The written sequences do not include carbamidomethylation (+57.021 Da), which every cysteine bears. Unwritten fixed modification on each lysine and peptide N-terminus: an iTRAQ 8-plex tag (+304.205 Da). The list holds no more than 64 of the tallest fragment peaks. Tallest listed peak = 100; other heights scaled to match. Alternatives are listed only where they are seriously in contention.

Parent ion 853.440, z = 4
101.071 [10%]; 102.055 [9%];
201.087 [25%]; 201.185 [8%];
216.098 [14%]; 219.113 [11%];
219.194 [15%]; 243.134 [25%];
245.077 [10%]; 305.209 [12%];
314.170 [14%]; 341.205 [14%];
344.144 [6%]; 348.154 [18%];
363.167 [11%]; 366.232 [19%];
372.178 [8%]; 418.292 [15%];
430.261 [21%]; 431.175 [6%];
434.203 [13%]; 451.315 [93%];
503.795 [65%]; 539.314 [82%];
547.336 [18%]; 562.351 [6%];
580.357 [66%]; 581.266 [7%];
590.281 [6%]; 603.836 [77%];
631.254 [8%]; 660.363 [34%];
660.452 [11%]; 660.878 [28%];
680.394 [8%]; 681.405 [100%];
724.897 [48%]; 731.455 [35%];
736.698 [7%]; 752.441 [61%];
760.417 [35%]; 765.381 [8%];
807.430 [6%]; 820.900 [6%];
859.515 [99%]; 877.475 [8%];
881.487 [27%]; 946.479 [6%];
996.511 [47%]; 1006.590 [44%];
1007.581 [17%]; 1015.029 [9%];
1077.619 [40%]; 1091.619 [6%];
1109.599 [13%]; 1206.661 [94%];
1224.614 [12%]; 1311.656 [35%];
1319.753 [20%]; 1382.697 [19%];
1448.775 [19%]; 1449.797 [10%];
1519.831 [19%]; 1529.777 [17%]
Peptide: LELAQFAELEAFSQFASDLDEATQ[+0.9840]K
Confidence in the match: secure
Other candidates: nothing close
Modifications: deamidation on Q24
Formula: C139[13C]14H236N34[15N]2O51
Calculated monoisotopic mass: 3409.7391 Da
Share of listed intensity explained: 67%
Backbone bonds with an ion: 21 of 24
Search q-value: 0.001
From protein: ATP synthase subunit alpha, chloroplastic (atpA, A0T0F1)
Residues: 385-409
Neutral mass: 3409.731 Da
Marked peaks: immonium Q 101.071; immonium E 102.055; int(AE) 201.087; int(SQ) 216.098; int(FA) 219.113; int(EL) 243.134; int(DE) 245.077; whole tag 305.209; int(ELA) 314.170; y3^2 341.205; int(DLD) 344.144; int(FAE) 348.154; int(FSQ) 363.167; b1 418.292; int(SDLD) 431.175; int(AFSQ) 434.203; y1 451.315; b2 547.336; y2-H2O 562.351; y2 580.357; y3 681.405; b4 731.455; y4 752.441; y11^2 765.381; y12-NH3^2 820.900; b5 859.515; y5 881.487; y14^2 946.479; y6 996.511; b6 1006.590; b7 1077.619; y7 1109.599; b8 1206.661; y8 1224.614; y9 1311.656; b9 1319.753; y10 1382.697; b10 1448.775; b11 1519.831; y11 1529.777

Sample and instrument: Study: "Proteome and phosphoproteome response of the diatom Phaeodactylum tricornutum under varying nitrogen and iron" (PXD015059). The sample derives from Phaeodactylum tricornutum. Sample conditions: material: cells. The proteins underwent trypsin digestion. The experiment used LTQ Orbitrap Velos as its mass spectrometer.